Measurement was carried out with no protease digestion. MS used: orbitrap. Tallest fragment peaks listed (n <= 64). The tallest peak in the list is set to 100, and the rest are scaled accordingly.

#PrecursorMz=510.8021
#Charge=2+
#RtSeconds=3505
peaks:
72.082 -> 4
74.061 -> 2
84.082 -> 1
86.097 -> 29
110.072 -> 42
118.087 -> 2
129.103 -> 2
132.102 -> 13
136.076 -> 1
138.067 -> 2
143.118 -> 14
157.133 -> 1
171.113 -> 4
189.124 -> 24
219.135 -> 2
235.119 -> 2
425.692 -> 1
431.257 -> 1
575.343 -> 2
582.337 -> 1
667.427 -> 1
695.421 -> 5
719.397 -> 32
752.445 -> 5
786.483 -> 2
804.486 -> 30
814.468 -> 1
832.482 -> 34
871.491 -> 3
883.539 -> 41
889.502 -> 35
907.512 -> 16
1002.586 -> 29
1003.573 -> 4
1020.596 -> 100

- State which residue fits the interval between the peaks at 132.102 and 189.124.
  The interval measures 57.022 and matches glycine (G), residue mass 57.021.

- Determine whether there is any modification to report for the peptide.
  No, none.

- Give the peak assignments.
  parent (1020.596); immonium H (110.072); y9 (883.539); b9 (889.502); b8 (832.482); b7 (719.397); a8 (804.486); immonium L/I (86.097); y2 (189.124); y1 (132.102); y2-H2O (171.113); b9-H2O (871.491); b2 (235.119); y8 (786.483); b5 (575.343); int(PRIASG) (582.337); b8-H2O (814.468)

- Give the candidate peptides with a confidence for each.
  1) HPRIASGLGL (0.99)